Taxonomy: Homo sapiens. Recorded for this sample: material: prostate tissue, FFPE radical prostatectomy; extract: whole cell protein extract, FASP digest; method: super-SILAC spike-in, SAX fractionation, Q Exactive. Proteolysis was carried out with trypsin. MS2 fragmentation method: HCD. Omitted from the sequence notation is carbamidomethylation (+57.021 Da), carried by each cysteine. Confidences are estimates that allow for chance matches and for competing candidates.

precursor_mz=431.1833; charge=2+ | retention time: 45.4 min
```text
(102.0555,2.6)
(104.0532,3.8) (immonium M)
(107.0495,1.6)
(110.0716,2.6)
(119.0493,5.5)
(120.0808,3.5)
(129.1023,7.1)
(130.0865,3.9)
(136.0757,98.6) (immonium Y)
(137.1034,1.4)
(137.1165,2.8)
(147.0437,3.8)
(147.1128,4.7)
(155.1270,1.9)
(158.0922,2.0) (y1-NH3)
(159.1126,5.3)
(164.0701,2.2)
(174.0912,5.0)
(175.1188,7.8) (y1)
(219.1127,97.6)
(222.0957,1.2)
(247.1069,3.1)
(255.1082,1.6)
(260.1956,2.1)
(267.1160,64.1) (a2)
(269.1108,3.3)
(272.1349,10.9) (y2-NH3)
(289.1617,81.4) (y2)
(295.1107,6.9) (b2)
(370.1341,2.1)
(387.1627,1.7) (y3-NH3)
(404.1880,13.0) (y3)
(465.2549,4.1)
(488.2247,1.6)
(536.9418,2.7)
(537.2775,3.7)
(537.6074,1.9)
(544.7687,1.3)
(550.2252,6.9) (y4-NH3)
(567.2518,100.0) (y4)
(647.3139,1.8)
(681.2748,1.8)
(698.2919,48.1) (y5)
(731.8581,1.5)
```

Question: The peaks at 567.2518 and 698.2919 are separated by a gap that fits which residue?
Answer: The match is methionine (M): gap 131.0401, residue mass 131.0405.

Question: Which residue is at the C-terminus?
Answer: Arginine, written R.

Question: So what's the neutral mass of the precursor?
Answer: First m/z − 1.00728, then × 2: 860.352 Da.

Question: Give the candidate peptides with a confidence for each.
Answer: YMYDNR
Estimated confidence: confident
Not ruled out: nothing close

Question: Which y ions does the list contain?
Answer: y1, y2, y3, y4 and y5.

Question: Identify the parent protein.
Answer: Glutamine--fructose-6-phosphate aminotransferase [isomerizing] 1 (GFPT1, Q06210), residues 158 to 163.

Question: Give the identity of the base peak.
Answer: The m/z 567.2518 peak is y4, meaning the last 4 residues (YDNR), charge 1+.